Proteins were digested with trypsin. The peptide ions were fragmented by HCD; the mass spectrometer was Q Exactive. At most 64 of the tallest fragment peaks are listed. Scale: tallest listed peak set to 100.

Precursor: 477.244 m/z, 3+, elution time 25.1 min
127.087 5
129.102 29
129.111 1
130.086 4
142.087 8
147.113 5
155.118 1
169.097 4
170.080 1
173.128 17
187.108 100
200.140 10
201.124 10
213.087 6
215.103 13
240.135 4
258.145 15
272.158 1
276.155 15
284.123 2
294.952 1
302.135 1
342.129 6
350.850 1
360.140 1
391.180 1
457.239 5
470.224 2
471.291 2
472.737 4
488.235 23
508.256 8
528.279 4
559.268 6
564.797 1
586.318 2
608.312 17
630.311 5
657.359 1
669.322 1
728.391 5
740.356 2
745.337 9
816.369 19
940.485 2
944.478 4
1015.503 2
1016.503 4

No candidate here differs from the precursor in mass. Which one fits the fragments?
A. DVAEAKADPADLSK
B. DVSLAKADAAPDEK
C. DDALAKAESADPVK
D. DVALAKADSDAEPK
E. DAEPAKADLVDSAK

B. Number of matched b and y ions: 3 for A, 15 for B, 1 for C, 5 for D and 1 for E.

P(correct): 0.99
Ion assignments: 187.108 (a2), 129.102 (y1-H2O), 488.235 (y4), 816.369 (y8), 173.128 (int SL-CO), 608.312 (y12++), 276.155 (y2), 258.145 (y2-H2O), 215.103 (b2), 201.124 (int SL), 200.140 (int AK), 745.337 (y7), 508.256 (y10++), 342.129 (int PDE), 213.087 (int PD), 559.268 (y5), 630.311 (y6), 147.113 (y1), 169.097 (int AP), 472.737 (y9++), 130.086 (y1-NH3), 240.135 (int AAP), 1015.503 (y10), 284.123 (b3-H2O), 470.224 (y4-H2O), 564.797 (y11++), 302.135 (b3), 272.158 (int SLA), 391.180 (y3)